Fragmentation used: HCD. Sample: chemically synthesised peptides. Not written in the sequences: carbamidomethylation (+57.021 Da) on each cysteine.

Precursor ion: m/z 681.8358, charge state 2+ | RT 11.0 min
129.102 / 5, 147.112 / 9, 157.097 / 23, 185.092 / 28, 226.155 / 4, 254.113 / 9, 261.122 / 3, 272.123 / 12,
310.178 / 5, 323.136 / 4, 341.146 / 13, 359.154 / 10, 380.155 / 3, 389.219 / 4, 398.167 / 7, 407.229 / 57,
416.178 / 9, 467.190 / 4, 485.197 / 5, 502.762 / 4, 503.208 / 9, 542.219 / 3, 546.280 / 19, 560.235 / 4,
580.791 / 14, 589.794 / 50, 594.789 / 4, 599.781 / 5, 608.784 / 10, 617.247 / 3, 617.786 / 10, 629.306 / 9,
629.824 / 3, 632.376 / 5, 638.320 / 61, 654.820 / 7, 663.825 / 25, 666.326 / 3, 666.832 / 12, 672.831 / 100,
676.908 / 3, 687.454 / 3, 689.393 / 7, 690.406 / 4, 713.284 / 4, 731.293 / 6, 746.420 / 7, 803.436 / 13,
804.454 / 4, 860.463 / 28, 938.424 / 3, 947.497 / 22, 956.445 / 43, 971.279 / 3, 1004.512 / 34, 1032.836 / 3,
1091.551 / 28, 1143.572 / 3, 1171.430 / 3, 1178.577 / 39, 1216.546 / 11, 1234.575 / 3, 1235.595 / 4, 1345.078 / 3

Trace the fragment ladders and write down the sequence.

The precursor appears at m/z 681.8358 with charge 2+; its neutral mass is 1361.657 Da.

We read the y series from the C-terminus, starting from water plus a proton (19.018):
y1 147.112: +128.094 = K
y2 310.178: +163.066 = Y
y3 407.229: +97.051 = P
y5 632.376: +225.147 = a gap that may be K + P (this step gives no order)
y6 689.393: +57.017 = G
y7 746.420: +57.027 = G
y8 803.436: +57.016 = G
y9 860.463: +57.027 = G
y10 947.497: +87.034 = S
y11 1004.512: +57.015 = G
y12 1091.551: +87.039 = S
y13 1178.577: +87.026 = S
Taking the last y ion from MH+ leaves 184.09 = a gap that may be P + S (this step gives no order)

The b series goes from the N-terminus, and its starting value is a proton (1.007):
b2 185.092: +184.085 = a gap that may be P + S (this step gives no order)
b3 272.123: +87.031 = S
b4 359.154: +87.031 = S
b5 416.178: +57.024 = G
b6 503.208: +87.030 = S
b7 560.235: +57.027 = G
b8 617.247: +57.012 = G
b ion 731.293: +114.046 = tentatively N, or G + G
b ion 956.445: +225.152 = a gap that may be K + P (this step gives no order)
b ion 1216.546: +260.101 = a gap that may be E + M, or L/I + M(+15.99), or P + Y (this step gives no order)
From the last b ion to the whole peptide (MH+, less water): 128.11 = K

Together the steps give (184.085 Da)SSGSGGGG(225.152 Da)PYK, with each open stretch written as its mass.

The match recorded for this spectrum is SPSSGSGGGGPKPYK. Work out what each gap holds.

The gap of 184.085 is SP, calculated 184.085.
The gap of 225.152 is PK, calculated 225.148.
The whole peptide comes to 1361.658 Da, against 1361.657 measured.

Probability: 0.99
Explained peaks:
y1-H2O+	129.102
y1+	147.112
a2+	157.097
b2+	185.092
internal PK	226.155
b3-H2O+	254.113
internal PY	261.122
b3+	272.123
y2+	310.178
b4-H2O+	341.146
b4+	359.154
y3-H2O+	389.219
b5-H2O+	398.167
y3+	407.229
b5+	416.178
b6-H2O+	485.197
y11++	502.762
b6+	503.208
b7-H2O+	542.219
y12++	546.280
b7+	560.235
y13-H2O++	580.791
y13++	589.794
b14-H2O++	599.781
b14++	608.784
b8+	617.247
y14-H2O++	629.306
y5+	632.376
y14++	638.320
precursor-H2O++	672.831
y6+	689.393
b10-H2O+	713.284
b10+	731.293
y7+	746.420
y8+	803.436
y9+	860.463
b12-H2O+	938.424
y10+	947.497
b12+	956.445
y11+	1004.512
y12+	1091.551
y13+	1178.577
b14+	1216.546